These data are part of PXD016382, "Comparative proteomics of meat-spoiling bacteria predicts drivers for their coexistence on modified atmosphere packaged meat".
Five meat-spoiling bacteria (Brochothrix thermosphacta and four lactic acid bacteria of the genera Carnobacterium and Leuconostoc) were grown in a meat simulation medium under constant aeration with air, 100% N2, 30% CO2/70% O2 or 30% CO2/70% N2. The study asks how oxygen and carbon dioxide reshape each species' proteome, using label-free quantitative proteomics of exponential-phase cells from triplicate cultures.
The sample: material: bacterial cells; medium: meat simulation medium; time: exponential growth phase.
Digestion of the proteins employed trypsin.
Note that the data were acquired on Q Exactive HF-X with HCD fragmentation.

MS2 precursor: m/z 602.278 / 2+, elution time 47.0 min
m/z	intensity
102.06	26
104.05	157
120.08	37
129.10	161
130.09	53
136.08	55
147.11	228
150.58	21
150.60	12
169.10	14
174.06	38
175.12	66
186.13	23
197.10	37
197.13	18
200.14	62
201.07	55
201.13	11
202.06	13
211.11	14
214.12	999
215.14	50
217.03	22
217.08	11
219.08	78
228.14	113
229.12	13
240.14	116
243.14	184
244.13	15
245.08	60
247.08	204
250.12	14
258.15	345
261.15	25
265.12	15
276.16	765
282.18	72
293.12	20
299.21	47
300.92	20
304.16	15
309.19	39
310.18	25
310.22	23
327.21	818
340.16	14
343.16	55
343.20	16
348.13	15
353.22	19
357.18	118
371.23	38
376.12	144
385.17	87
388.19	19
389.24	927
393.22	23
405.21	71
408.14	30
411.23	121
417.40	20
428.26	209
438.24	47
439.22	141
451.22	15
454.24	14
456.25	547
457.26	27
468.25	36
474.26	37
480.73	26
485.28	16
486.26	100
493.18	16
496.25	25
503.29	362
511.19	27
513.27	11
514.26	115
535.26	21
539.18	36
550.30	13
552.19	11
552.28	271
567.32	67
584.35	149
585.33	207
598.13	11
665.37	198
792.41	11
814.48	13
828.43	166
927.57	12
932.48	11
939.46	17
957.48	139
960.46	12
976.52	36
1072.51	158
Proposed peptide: MDEYIFTER (near certain, 99%)
Calculated mass: 1202.5278 Da
Bonds covered: 8 of 8
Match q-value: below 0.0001
Order not shown by the fragments: none
Labelled peaks: immonium E 102.06; immonium M 104.05; immonium F 120.08; immonium Y 136.08; y1 175.12; a2 219.08; b2 247.08; y2 304.16; a3 348.13; b3 376.12; y3-NH3 388.19; y3 405.21; a4 511.19; y4-NH3 535.26; b4 539.18; y4 552.28; y5 665.37; y6 828.43; y7-H2O 939.46; y7 957.48; y8 1072.51